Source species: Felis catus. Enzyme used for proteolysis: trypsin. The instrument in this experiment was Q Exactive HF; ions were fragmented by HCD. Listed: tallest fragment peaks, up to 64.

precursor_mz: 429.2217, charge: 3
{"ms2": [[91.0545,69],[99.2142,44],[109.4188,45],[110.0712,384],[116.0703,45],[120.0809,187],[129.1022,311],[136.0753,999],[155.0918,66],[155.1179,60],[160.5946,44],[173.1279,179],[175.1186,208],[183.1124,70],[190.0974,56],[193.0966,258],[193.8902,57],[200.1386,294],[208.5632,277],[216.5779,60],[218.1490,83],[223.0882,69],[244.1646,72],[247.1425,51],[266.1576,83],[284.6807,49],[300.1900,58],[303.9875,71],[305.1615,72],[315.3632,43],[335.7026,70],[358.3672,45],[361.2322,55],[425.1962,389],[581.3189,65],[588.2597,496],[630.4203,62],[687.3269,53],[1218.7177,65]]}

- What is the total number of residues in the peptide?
  Residue count: 10.

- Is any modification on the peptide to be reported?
  Negative.

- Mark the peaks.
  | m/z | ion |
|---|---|
| 175.1186 | y1 |
| 425.1962 | y3 |
| 588.2597 | y4 |
| 687.3269 | y5 |
| 266.1576 | b2 |
| 305.1615 | y2-NH3 |
| 361.2322 | b3-H2O |
| 581.3189 | b5-H2O |
| 110.0712 | immonium H |
| 120.0809 | immonium F |
| 136.0753 | immonium Y |

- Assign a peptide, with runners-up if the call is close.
  HKLYGVYCFR
Posterior probability: 99%
Not ruled out: nothing close

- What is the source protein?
  Hyaluronan and proteoglycan link protein 1 (HAPLN4, A0ABI7XVE4), residues 365 to 374.

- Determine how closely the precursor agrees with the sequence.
  The deviation from the calculated m/z of 429.2219 is -0.4 ppm.